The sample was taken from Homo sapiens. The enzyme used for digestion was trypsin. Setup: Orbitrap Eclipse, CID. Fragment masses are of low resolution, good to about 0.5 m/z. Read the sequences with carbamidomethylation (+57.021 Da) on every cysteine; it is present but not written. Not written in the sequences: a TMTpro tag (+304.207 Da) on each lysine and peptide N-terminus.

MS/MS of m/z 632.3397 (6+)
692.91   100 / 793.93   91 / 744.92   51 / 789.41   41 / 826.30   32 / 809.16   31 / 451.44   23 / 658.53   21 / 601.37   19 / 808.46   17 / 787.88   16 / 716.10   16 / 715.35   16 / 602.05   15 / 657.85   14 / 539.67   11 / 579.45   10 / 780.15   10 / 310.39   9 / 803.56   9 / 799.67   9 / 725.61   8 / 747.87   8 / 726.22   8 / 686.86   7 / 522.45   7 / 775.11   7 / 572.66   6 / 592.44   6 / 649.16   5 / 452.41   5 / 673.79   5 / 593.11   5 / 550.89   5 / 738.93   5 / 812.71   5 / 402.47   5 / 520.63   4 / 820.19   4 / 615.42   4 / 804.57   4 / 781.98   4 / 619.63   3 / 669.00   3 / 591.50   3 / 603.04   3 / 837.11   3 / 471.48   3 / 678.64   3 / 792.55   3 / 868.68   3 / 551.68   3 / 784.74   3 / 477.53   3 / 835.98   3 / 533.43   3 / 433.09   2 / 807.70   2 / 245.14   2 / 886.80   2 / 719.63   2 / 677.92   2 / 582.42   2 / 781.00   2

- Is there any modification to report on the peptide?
  No reportable modification.

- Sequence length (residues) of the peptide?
  Its length is 30 residues.

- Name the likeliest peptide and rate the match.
  RPTPNDDTLDEGVGLVHSNIATEHIPSPAK, 99%

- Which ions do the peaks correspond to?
  y3++	310.39
y1+	451.44
y1+ isotope	452.41
y2+	522.45
b8++ or y3-H2O+	601.37
b9++	657.85
b10++	715.35
b11++	780.15
y20+++	787.88
y5+	803.56
y5+ isotope	804.57
b12++	808.46